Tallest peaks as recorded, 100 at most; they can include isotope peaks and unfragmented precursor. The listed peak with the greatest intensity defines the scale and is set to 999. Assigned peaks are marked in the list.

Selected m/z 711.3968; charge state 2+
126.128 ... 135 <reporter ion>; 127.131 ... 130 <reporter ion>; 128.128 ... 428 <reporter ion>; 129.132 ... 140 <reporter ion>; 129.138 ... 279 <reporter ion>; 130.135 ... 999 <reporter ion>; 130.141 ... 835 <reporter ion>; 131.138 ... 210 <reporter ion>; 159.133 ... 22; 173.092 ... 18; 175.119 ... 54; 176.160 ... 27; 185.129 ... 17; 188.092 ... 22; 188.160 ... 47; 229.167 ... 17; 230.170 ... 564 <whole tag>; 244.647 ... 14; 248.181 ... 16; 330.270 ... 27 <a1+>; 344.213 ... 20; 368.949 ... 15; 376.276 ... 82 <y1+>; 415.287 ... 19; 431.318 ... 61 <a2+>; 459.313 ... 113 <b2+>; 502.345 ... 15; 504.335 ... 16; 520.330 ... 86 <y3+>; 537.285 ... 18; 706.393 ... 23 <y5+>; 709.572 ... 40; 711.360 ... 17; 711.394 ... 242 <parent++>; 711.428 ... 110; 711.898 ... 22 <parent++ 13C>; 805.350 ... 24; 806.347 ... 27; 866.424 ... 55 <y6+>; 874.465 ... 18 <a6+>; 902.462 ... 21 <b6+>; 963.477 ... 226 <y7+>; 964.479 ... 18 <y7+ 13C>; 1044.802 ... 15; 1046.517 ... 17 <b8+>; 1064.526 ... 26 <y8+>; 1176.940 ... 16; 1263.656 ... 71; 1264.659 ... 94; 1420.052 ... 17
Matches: {"K(+229.16)TPC(+57.02)GEGSK(+229.16)": "65%", "(+229.16)-KTPC(+57.02)GEGSK(+229.16)": "30%"}
From protein: Small ribosomal subunit protein uS10 (Rps20, P60867); Location: 67-75

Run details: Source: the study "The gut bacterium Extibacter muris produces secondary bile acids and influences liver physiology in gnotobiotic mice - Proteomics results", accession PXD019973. Organism(s): Mus musculus. The sample: material: liver. Digest: trypsin. Spectra from Q Exactive HF.